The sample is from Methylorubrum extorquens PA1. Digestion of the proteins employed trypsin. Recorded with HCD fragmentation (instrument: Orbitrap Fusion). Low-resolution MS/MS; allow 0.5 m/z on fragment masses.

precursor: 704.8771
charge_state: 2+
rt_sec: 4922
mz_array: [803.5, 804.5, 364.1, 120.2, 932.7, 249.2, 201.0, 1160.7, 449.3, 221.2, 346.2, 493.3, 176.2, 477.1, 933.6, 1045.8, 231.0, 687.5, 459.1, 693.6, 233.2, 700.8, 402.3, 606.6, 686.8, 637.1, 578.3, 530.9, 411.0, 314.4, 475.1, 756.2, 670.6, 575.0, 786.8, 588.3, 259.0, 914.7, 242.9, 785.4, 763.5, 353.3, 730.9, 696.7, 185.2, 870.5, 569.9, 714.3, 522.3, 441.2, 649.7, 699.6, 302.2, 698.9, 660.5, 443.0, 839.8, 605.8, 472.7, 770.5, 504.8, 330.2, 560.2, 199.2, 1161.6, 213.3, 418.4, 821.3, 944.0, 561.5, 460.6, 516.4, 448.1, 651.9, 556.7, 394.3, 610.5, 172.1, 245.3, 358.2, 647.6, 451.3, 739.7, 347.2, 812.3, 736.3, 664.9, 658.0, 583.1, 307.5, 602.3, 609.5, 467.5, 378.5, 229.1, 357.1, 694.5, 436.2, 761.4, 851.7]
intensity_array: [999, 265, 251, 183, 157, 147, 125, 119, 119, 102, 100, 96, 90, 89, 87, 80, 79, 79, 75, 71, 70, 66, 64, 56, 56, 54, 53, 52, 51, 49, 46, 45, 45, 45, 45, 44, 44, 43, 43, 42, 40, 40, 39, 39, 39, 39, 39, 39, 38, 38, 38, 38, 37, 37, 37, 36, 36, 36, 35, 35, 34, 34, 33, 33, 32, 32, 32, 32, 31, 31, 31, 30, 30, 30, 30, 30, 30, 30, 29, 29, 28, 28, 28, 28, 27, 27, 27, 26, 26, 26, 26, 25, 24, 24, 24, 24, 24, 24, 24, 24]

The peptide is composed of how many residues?
Its length is 12 residues.

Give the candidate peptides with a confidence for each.
  FTDLEPALAYLR, 99%

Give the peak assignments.
221.2 [a2] | 249.2 [b2] | 346.2 [b3-H2O] | 364.1 [b3] | 449.3 [a4] | 451.3 [y3] | 477.1 [b4] | 522.3 [y4] | 578.3 [a5] | 588.3 [b5-H2O] | 803.5 [y7] | 804.5 [y7 M+1] | 914.7 [y8-H2O] | 932.7 [y8] | 933.6 [y8 M+1] | 1045.8 [y9] | 1160.7 [y10] | 1161.6 [y10 M+1]

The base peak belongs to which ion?
m/z 803.5 is due to y7, that is, the last 7 residues (PALAYLR), charge 1+.

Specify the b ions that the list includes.
b2, b3 and b4.